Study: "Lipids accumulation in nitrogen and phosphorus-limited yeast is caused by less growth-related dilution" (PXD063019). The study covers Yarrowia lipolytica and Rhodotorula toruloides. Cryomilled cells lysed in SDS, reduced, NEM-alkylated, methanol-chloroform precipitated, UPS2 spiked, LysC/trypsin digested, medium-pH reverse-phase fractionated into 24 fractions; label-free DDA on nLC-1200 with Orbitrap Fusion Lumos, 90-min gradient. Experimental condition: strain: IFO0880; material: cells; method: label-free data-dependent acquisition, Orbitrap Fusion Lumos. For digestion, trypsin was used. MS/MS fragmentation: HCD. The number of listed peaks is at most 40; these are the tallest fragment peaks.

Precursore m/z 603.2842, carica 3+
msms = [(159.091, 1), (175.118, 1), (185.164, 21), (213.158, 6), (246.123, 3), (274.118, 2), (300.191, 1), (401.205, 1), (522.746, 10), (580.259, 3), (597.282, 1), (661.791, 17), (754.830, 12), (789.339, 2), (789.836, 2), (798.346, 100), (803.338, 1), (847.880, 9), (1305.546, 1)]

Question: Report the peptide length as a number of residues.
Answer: Number of residues: 14.

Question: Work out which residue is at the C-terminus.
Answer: It is arginine (R).

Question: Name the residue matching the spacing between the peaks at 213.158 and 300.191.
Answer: Gap 87.033: serine (S), residue mass 87.032.

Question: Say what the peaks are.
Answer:
ion	m/z
y1	175.12
y6 2+	401.21
y8 2+	522.75
y9 2+	580.26
y10 2+	661.79
y11 2+	754.83
y12 2+	798.35
y13 2+	847.88
b2	213.16
b3	300.19
y10-NH3	1305.55
y12-H2O 2+	789.34
y12-NH3 2+	789.84
a2	185.16
precursor-H2O 3+	597.28
internal SW-CO	246.12
internal SW	274.12
Imm-W	159.09

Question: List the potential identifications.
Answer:
1. LVSWYDNEYGYSRR [very strong, 99%]